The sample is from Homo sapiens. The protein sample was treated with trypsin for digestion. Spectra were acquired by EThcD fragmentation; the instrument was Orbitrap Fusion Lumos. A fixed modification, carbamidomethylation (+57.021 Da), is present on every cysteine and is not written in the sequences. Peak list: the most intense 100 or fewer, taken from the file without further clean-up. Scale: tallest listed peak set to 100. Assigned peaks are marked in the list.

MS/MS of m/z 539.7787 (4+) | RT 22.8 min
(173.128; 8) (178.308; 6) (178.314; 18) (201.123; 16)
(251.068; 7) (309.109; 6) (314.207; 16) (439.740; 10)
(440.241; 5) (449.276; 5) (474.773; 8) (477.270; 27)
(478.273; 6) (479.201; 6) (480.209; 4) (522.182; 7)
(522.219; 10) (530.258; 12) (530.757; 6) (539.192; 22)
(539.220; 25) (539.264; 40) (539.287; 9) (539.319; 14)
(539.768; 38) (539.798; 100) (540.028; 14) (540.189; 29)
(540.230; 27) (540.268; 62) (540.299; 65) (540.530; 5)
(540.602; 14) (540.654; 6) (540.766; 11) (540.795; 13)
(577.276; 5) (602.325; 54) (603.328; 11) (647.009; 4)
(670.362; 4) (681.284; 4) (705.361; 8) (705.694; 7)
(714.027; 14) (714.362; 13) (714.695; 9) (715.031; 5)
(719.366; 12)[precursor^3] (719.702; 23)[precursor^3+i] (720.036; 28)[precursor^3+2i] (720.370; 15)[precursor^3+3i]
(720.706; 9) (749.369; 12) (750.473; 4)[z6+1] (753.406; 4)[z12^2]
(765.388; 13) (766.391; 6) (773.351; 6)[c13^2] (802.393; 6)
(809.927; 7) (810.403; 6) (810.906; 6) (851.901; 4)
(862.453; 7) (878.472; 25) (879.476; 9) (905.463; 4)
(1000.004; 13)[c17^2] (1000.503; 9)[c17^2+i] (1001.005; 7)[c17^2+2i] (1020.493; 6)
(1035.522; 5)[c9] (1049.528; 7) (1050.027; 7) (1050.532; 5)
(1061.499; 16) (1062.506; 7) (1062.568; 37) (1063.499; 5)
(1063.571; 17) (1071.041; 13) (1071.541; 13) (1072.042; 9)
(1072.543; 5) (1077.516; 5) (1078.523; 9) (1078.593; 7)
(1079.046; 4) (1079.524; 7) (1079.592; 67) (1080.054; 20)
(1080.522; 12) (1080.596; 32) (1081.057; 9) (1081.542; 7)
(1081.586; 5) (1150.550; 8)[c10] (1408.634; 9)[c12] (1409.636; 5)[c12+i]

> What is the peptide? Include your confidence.
SMLESSNRLDEEHRLIAR
Match probability: 99%

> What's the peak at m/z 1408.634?
The peak at m/z 1408.634 is assigned to c12, which represents the first 12 residues (SMLESSNRLDEE), charge 1+.